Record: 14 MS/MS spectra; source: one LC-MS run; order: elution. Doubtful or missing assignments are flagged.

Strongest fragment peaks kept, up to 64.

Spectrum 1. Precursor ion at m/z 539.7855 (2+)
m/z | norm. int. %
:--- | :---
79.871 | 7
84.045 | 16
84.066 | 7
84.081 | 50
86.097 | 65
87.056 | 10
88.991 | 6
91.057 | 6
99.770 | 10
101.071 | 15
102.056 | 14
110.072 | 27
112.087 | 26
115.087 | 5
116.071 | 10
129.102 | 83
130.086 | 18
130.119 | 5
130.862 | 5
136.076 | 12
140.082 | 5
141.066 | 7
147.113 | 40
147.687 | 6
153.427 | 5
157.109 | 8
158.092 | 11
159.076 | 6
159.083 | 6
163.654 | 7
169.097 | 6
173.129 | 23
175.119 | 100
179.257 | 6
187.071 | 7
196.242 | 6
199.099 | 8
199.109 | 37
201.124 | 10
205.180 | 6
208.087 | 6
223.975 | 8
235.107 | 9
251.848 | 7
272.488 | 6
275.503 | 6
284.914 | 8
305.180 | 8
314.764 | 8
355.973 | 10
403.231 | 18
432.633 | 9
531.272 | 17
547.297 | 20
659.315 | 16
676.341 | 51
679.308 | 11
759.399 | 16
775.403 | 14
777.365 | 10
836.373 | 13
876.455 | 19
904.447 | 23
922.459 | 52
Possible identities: {"RYQVEVER": "near certain"}
Precursor error: -0.2 ppm | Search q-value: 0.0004
Peaks accounted for: 175.119: y1, 922.459: y7, 676.341: b5, 112.087: imm(R-NH3), 904.447: b7, 547.297: b4, 876.455: a7, 403.231: y3, 531.272: precursor-NH3 2+, 659.315: b5-NH3, 84.045: imm(E-H2O), 759.399: y6, 101.071: imm(Q), 775.403: b6, 102.056: imm(E), 136.076: imm(Y), 158.092: y1-NH3, 157.109: y1-H2O

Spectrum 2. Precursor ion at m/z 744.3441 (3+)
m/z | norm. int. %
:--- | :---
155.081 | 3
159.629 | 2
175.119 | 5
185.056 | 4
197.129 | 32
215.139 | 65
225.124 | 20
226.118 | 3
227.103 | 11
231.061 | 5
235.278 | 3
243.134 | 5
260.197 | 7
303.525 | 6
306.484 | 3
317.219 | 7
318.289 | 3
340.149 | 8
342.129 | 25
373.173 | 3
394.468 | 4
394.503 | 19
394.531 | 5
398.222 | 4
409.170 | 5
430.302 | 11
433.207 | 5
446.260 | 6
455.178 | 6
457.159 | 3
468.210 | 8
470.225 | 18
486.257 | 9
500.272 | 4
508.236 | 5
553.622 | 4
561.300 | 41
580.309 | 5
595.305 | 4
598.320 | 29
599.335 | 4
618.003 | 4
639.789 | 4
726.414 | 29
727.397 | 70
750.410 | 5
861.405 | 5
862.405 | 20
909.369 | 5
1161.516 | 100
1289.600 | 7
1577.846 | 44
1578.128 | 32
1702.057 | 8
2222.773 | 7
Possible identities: {"EIDDPEDKKPSDWDEREK": "very likely"}
Precursor error: +3.5 ppm | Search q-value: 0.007
Peaks accounted for: 1161.516: y9, 215.139: a2, 561.300: y4, 598.320: internal-PEDKK, 342.129: internal-DPE, 225.124: b2-H2O, 862.405: y6, 470.225: internal-PEDK, 340.149: b3-H2O, 1289.600: y10, 455.178: b4-H2O, 243.134: b2, 457.159: internal-DDPE, 373.173: internal-EDK

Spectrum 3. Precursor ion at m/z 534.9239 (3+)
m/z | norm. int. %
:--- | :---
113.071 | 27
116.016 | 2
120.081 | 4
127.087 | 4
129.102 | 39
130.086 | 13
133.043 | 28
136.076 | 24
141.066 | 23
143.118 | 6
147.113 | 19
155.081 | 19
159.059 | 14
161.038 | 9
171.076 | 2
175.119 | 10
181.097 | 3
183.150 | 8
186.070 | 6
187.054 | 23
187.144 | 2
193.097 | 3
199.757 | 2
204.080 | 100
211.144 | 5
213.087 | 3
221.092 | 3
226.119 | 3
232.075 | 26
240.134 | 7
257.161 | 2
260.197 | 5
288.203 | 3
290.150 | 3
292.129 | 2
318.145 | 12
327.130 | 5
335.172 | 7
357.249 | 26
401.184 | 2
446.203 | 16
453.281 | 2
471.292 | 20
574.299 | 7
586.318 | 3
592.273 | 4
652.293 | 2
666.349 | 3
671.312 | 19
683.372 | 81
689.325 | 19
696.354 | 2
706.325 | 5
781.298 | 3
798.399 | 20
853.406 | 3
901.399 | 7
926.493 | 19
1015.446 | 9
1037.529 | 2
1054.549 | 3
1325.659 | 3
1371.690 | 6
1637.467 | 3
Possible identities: {"C[+57.0215]APGYQKDPDNPLK": "near certain"}
Precursor error: -0.6 ppm | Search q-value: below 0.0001
Peaks accounted for: 204.080: a2, 683.372: y6, 129.102: y1-H2O, 133.043: a1, 232.075: b2, 357.249: y3, 136.076: imm(Y), 471.292: y4, 798.399: y7, 926.493: y8, 155.081: internal-PG, 147.113: y1, 689.325: internal-PGYQKD, 446.203: internal-PGYQ, 130.086: y1-NH3, 318.145: internal-PGY, 183.150: internal-PL-CO, 574.299: internal-PGYQK, 1371.690: y12, 327.130: internal-PDN, 211.144: internal-PL, 260.197: y2, 127.087: internal-PG-CO, 586.318: y5, 666.349: y6-NH3, 213.087: internal-DP, 193.097: internal-GY-CO, 221.092: internal-GY, 226.119: internal-APG, 1054.549: y9, 453.281: y4-H2O, 292.129: internal-YQ, 257.161: internal-QK, 1037.529: y9-NH3

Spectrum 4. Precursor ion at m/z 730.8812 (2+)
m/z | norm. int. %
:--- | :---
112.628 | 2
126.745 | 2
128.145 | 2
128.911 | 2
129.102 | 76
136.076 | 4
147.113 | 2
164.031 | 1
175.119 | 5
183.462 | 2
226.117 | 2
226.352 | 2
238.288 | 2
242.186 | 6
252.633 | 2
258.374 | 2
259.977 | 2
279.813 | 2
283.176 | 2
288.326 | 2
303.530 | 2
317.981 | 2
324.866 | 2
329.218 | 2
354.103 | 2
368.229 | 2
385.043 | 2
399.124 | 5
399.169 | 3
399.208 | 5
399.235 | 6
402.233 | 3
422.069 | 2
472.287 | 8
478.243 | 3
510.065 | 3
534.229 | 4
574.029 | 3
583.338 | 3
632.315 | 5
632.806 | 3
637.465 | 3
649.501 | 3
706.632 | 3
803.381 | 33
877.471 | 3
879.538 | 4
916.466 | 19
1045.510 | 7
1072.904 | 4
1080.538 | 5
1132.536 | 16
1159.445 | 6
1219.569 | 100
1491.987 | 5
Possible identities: {"LKSSELGNC[+57.0215]PSLR": "near certain"}
Precursor error: +1.7 ppm | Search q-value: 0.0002
Peaks accounted for: 1219.569: y11, 803.381: y7, 916.466: y8, 1132.536: y10, 472.287: y4, 1045.510: y9, 242.186: b2, 632.315: y5, 175.119: y1, 329.218: b3

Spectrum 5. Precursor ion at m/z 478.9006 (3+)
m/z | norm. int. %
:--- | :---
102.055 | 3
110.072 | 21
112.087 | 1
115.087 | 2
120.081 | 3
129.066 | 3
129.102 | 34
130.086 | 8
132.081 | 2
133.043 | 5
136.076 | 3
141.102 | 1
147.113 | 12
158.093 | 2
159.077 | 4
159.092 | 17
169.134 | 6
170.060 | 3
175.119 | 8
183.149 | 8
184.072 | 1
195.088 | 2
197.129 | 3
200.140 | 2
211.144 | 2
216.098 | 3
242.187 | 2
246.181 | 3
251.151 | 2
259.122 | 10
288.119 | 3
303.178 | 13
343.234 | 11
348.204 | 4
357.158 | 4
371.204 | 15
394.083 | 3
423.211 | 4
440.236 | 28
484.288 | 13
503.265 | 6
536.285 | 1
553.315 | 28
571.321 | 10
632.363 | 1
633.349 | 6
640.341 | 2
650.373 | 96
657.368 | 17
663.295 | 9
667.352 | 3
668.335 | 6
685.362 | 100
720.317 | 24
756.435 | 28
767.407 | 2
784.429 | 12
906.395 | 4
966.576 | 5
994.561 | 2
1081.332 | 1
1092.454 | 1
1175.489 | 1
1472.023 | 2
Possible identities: {"LKTGEWGC[+57.0215]C[+57.0215]PVK": "near certain"}
Precursor error: +0.3 ppm | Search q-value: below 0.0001
Peaks accounted for: 129.102: y1-H2O, 720.317: y6, 159.092: imm(W), 147.113: y1, 343.234: b3, 663.295: y5, 130.086: y1-NH3, 503.265: y4, 133.043: imm(C(cam)), 906.395: y7, 246.181: y2, 102.055: imm(E), 242.187: b2, 1175.489: y10-H2O, 1092.454: b9
Probable co-eluting peptide: RVDISNVPLHGAR, charge 3, m/z 478.60; its peaks: 175.119: y1, 303.178: y3, 371.204: b3, 440.236: y4, 484.288: b4, 571.321: b5, 650.373: y6, 685.362: b6, 784.429: b7, 994.561: b9

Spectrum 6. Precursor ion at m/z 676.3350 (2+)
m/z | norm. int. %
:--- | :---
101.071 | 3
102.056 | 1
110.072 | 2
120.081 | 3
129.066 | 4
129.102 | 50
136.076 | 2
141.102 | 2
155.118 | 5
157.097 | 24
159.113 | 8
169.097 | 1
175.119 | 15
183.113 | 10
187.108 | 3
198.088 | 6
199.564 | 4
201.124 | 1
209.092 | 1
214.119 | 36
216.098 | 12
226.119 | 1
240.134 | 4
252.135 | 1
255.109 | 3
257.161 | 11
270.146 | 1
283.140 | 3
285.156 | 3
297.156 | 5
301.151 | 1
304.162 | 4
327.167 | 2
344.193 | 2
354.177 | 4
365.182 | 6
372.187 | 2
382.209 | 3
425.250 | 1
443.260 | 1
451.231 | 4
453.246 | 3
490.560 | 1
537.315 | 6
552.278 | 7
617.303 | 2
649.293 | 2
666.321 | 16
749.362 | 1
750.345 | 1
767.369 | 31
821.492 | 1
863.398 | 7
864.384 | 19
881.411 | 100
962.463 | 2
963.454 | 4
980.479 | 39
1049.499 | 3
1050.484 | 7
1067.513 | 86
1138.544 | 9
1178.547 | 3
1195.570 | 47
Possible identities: {"GVGASVNTNTFER": "near certain"}
Precursor error: +2.0 ppm | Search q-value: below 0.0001
Peaks accounted for: 881.411: y7, 1067.513: y9, 129.102: a2, 1195.570: y11, 980.479: y8, 214.119: b3, 767.369: y6, 157.097: b2, 864.384: y7-NH3, 666.321: y5, 175.119: y1, 216.098: internal-NT, 257.161: a4, 1138.544: y10, 159.113: internal-SV-CO, 863.398: y7-H2O, 1050.484: y9-NH3, 552.278: y4, 198.088: internal-NT-H2O, 451.231: y3, 304.162: y2, 354.177: b5-H2O, 129.066: internal-GA, 963.454: y8-NH3, 285.156: b4, 283.140: internal-SVN-H2O, 120.081: imm(F), 1178.547: y11-NH3, 187.108: internal-SV, 101.071: internal-GA-CO, 453.246: b6-H2O, 1049.499: y9-H2O, 649.293: y5-NH3, 344.193: a5, 962.463: y8-H2O, 372.187: b5, 169.097: internal-SV-H2O, 301.151: internal-SVN, 749.362: y6-H2O, 750.345: y6-NH3, 102.056: imm(E)

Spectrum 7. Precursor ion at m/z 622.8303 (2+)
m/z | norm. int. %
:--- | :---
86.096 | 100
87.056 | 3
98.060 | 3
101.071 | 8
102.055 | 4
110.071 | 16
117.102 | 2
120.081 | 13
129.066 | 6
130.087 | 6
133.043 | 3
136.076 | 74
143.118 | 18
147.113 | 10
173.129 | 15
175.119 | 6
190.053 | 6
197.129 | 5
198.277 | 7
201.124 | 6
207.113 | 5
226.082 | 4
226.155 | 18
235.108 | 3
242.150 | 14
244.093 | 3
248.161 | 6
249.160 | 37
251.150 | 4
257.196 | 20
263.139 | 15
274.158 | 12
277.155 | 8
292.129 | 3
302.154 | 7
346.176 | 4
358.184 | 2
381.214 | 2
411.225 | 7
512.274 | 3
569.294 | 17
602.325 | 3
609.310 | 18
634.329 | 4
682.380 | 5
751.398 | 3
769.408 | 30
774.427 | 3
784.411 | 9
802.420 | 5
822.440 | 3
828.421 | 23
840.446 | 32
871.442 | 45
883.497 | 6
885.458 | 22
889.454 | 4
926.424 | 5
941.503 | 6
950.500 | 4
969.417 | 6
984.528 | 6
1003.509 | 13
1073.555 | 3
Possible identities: {"GALYASIGTYTK": "near certain"}
Precursor error: +1.0 ppm | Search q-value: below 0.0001
Peaks accounted for: 86.096: imm(L/I), 136.076: imm(Y), 249.160: internal-LY-CO, 840.446: y8, 769.408: y7, 569.294: y5, 173.129: internal-SI-CO, 242.150: b3, 1003.509: y9, 147.113: y1, 101.071: a2, 277.155: internal-LY, 411.225: y3, 130.087: y1-NH3, 201.124: internal-SI, 248.161: y2, 129.066: b2, 682.380: y6, 207.113: internal-YA-CO, 822.440: y8-H2O, 235.108: internal-YA, 751.398: y7-H2O, 512.274: y4

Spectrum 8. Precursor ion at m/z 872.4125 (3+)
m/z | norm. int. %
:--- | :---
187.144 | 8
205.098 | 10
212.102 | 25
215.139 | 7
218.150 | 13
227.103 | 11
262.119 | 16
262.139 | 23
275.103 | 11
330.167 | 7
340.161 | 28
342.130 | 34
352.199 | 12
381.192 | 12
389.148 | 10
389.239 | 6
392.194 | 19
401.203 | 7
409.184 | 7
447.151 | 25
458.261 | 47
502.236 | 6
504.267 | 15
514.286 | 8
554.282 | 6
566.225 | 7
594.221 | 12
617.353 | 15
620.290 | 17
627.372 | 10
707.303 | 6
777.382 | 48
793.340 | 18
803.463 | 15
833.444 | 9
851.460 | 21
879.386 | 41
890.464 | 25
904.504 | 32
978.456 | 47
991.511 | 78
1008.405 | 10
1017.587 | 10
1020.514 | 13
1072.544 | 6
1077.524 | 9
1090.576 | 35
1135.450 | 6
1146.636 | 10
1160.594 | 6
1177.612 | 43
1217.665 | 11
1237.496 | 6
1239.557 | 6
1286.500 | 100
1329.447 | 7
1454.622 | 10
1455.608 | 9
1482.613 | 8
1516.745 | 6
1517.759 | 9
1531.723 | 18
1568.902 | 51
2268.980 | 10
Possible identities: {"EYGDFLSSAEPNQSVTLC[+57.0215]IDLEK": "very likely"}
Precursor error: +1.8 ppm | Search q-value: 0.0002
Peaks accounted for: 991.511: y8, 777.382: y6, 1177.612: y10, 1090.576: y9, 340.161: internal-PNQ, 447.151: b4-H2O, 890.464: y7, 504.267: y4, 617.353: y5, 594.221: b5-H2O, 275.103: b2-H2O, 389.148: internal-C[+57.0215]ID, 1517.759: y13 M+1, 502.236: internal-LC[+57.0215]ID, 1516.745: y13, 1160.594: y10-NH3, 389.239: y3, 707.303: b6-H2O
Probable co-eluting peptide: TLHIIDTGIGM[+15.9949]TEAELTSNLGTIAK, charge 3, m/z 872.46; its peaks: 215.139: b2, 218.150: y2, 352.199: b3, 803.463: y8, 851.460: b8, 904.504: y9, 1017.587: y10, 1146.636: y11, 1217.665: y12

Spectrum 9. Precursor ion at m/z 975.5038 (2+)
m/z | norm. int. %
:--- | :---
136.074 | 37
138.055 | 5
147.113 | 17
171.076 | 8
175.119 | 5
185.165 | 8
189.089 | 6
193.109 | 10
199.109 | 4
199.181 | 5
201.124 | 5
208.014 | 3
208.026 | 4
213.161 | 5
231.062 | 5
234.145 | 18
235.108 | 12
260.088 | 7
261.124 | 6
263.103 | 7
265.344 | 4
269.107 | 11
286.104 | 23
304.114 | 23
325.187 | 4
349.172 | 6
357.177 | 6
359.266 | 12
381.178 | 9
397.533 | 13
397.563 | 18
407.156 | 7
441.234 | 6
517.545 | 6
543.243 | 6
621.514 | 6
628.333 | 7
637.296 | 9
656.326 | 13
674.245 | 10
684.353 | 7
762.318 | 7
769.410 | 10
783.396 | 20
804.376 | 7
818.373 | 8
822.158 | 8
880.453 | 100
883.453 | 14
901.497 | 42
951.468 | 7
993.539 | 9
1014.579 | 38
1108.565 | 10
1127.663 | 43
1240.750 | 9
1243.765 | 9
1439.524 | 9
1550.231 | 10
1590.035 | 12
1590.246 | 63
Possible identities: {"STDFSGDIILADDQLLVK": "very likely"}
Precursor error: -3.2 ppm | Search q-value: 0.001
Peaks accounted for: 1127.663: y10, 901.497: y8, 1014.579: y9, 304.114: b3, 286.104: b3-H2O, 147.113: y1, 359.266: y3, 1240.750: y11, 171.076: b2-H2O, 407.156: internal-DFSG, 260.088: internal-SGD, 189.089: b2, 357.177: internal-DQL

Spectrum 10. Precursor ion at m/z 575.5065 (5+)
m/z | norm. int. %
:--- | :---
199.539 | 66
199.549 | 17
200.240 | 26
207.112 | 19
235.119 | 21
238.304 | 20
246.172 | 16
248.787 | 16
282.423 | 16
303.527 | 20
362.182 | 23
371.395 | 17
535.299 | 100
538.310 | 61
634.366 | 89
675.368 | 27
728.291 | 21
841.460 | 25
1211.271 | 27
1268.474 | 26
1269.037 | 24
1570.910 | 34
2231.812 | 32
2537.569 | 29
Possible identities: {"RLPNGHLGISFTPHEIGEHFVNVFR": "toss-up"}
Peaks accounted for: 535.299: y4, 634.366: y5, 538.310: b5, 675.368: b6

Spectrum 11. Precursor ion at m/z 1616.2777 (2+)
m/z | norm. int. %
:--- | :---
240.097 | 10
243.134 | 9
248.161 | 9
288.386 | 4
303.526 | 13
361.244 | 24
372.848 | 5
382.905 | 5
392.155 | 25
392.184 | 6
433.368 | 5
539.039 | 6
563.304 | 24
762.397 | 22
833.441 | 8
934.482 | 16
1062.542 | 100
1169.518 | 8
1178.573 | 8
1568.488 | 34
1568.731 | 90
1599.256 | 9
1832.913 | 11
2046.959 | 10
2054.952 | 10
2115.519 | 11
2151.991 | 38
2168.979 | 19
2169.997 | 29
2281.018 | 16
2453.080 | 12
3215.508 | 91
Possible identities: {"QQLESELEEVVDRLEEQDGATAAQSDLTK": "very likely"}
Precursor error: -0.6 ppm | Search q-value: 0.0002
Peaks accounted for: 1062.542: y11, 2151.991: b18-H2O, 2169.997: b18, 563.304: y5, 361.244: y3, 762.397: y7, 2281.018: b20-NH3, 934.482: y9, 1832.913: y17, 240.097: b2-NH3, 248.161: y2, 243.134: internal-LE, 833.441: y8

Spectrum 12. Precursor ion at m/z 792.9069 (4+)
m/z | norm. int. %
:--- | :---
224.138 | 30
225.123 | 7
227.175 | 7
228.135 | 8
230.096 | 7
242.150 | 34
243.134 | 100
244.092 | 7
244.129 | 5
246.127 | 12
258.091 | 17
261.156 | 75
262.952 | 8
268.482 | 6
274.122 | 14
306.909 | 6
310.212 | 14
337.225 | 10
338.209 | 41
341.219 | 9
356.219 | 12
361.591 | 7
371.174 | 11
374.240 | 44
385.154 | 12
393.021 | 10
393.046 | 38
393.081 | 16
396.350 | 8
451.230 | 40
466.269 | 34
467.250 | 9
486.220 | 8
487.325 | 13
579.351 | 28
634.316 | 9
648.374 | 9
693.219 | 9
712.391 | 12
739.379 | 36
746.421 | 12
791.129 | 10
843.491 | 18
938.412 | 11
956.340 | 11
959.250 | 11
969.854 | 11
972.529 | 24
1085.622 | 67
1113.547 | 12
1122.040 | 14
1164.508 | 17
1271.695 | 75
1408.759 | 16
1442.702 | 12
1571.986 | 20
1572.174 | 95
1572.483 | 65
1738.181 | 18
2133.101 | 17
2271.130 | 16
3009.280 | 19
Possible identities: {"QIIEIC[+57.0215]PC[+57.0215]LNKDYLHWLEENLLLNK": "very likely"}
Precursor error: -5.1 ppm | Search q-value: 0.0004
Peaks accounted for: 243.134: internal-IE, 1271.695: y10, 261.156: y2, 1085.622: y9, 374.240: y3, 338.209: b3-NH3, 739.379: b6-H2O, 466.269: b4-H2O, 242.150: b2, 224.138: b2-H2O, 579.351: b5-H2O, 972.529: y8, 843.491: y7, 258.091: internal-C[+57.0215]P, 1408.759: y11, 274.122: internal-IC[+57.0215], 487.325: y4, 356.219: internal-IIE, 246.127: internal-IC[+57.0215]-CO, 371.174: internal-IC[+57.0215]P, 337.225: b3-H2O, 341.219: internal-NLL, 467.250: b4-NH3, 486.220: internal-LEEN, 228.135: internal-LN, 244.092: internal-EN, 225.123: b2-NH3, 230.096: internal-C[+57.0215]P-CO, 227.175: internal-II, 244.129: y2-NH3

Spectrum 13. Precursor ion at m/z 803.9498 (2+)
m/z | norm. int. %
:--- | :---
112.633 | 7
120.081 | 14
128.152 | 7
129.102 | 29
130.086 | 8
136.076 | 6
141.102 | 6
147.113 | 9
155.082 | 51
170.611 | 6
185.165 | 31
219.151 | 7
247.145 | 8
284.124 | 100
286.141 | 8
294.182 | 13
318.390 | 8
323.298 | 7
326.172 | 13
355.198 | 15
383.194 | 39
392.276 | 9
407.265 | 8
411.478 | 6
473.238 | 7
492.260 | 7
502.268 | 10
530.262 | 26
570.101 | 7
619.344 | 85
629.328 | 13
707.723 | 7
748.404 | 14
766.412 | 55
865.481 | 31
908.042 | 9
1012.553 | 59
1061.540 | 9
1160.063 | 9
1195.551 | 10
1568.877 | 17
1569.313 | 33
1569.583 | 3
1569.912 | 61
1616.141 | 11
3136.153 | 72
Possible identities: {"LVPGEVFVFPDLFK": "near certain"}
Precursor error: +2.7 ppm | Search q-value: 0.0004
Peaks accounted for: 284.124: internal-PGE, 619.344: y5, 1012.553: y8, 766.412: y6, 383.194: internal-VPGE, 865.481: y7, 185.165: a2, 129.102: y1-H2O, 530.262: internal-PGEVF, 748.404: y6-H2O, 120.081: imm(F), 294.182: y2, 629.328: internal-PGEVFV, 326.172: internal-PDL, 147.113: y1, 286.141: internal-GEV, 130.086: y1-NH3, 407.265: y3, 473.238: internal-FPDL

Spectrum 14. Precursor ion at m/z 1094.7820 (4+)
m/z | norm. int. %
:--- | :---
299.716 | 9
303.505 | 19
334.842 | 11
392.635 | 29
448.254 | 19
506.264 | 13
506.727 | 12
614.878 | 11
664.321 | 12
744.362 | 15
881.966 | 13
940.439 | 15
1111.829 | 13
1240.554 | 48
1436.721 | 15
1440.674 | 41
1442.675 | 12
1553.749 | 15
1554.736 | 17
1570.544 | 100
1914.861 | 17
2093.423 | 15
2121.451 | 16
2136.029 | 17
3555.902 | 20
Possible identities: {"LDYGPPTPPLNVTASVSPSFAEPEDQIITVNWFESETATR": "toss-up"}
Peaks accounted for: 1240.554: y10, 1440.674: y12, 448.254: y4, 2136.029: y18, 1436.721: b14, 744.362: b7, 940.439: y8, 1553.749: y13, 664.321: y6

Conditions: The sample was taken from Schistosoma mansoni. Conditions of this sample: material: esophageal fragment; time: adult, 45 days after mouse infection. Protease used: trypsin.